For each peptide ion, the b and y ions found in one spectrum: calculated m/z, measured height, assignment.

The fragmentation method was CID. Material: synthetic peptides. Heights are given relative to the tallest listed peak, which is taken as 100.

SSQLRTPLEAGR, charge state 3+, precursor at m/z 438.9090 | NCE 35
1. 152.092 [1] [y3++]
2. 175.071 [12] [b2]
3. 175.119 [12] [y1]
4. 216.614 [2] [y4++]
5. 232.140 [4] [y2]
6. 273.156 [1] [y5++]
7. 286.661 [6] [b5++]
8. 303.130 [16] [b3]
9. 303.178 [16] [y3]
10. 321.682 [22] [y6++]
11. 337.185 [10] [b6++]
12. 372.206 [8] [y7++]
13. 385.711 [4] [b7++]
14. 416.214 [8] [b4]
15. 432.220 [32] [y4]
16. 442.253 [1] [b8++]
17. 450.257 [31] [y8++]
18. 506.775 [55] [b9++]
19. 506.799 [55] [y9++]
20. 542.293 [5] [b10++]
21. 545.304 [7] [y5]
22. 570.804 [100] [b11++]
23. 570.828 [100] [y10++]
24. 572.315 [15] [b5]
25. 614.344 [5] [y11++]
26. 642.357 [9] [y6]
27. 673.363 [10] [b6]
28. 743.405 [3] [y7]
29. 770.416 [1] [b7]
30. 883.500 [1] [b8]

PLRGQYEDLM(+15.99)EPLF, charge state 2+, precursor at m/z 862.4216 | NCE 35
1. 279.170 [4] [y2]
2. 367.245 [4] [b3]
3. 376.223 [33] [y3]
4. 422.719 [1] [b7++]
5. 424.267 [1] [b4]
6. 480.233 [2] [b8++]
7. 505.266 [9] [y4]
8. 536.775 [1] [b9++]
9. 552.325 [9] [b5]
10. 610.292 [5] [b10++]
11. 652.301 [7] [y5]
12. 674.814 [28] [b11++]
13. 715.389 [19] [b6]
14. 723.340 [46] [b12++]
15. 757.353 [5] [y12++]
16. 779.882 [91] [b13++]
17. 813.895 [1] [y13++]
18. 844.431 [26] [b7]
19. 880.412 [2] [y7]
20. 959.458 [35] [b8]
21. 1009.455 [4] [y8]
22. 1072.542 [25] [b9]
23. 1172.518 [4] [y9]
24. 1219.578 [33] [b10]
25. 1300.577 [1] [y10]
26. 1348.620 [100] [b11]
27. 1357.598 [2] [y11]
28. 1445.673 [1] [b12]
29. 1513.699 [2] [y12]
30. 1558.757 [1] [b13]
31. 1626.783 [1] [y13]

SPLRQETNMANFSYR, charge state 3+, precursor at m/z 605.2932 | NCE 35
1. 175.119 [3] [y1]
2. 185.092 [2] [b2]
3. 213.111 [1] [y3++]
4. 286.645 [4] [y4++]
5. 298.176 [2] [b3]
6. 338.182 [10] [y2]
7. 343.666 [6] [y5++]
8. 356.193 [5] [b6++]
9. 379.185 [4] [y6++]
10. 406.717 [13] [b7++]
11. 425.214 [36] [y3]
12. 444.705 [10] [y7++]
13. 454.277 [15] [b4]
14. 463.738 [23] [b8++]
15. 501.727 [5] [y8++]
16. 529.258 [74] [b9++]
17. 552.251 [10] [y9++]
18. 564.777 [57] [b10++]
19. 572.283 [50] [y4]
20. 582.336 [16] [b5]
21. 621.798 [22] [b11++]
22. 686.326 [100] [y5]
23. 695.333 [29] [b12++]
24. 711.378 [12] [b6]
25. 738.849 [9] [b13++]
26. 757.363 [77] [y6]
27. 812.426 [11] [b7]
28. 815.394 [12] [y13++]
29. 820.380 [8] [b14++]
30. 888.403 [17] [y7]
31. 926.469 [12] [b8]
32. 1002.446 [8] [y8]
33. 1057.510 [4] [b9]
34. 1103.494 [2] [y9]
35. 1128.547 [3] [b10]
36. 1242.590 [1] [b11]

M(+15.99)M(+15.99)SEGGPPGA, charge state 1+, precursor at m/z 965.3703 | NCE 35
1. 295.078 [3] [b2]
2. 341.182 [100] [y4]
3. 382.110 [1] [b3]
4. 398.203 [7] [y5]
5. 455.225 [10] [y6]
6. 511.153 [15] [b4]
7. 568.174 [7] [b5]
8. 584.267 [9] [y7]
9. 625.196 [16] [b6]
10. 671.299 [22] [y8]
11. 722.248 [10] [b7]
12. 818.335 [1] [y9]
13. 819.301 [8] [b8]
14. 876.323 [23] [b9]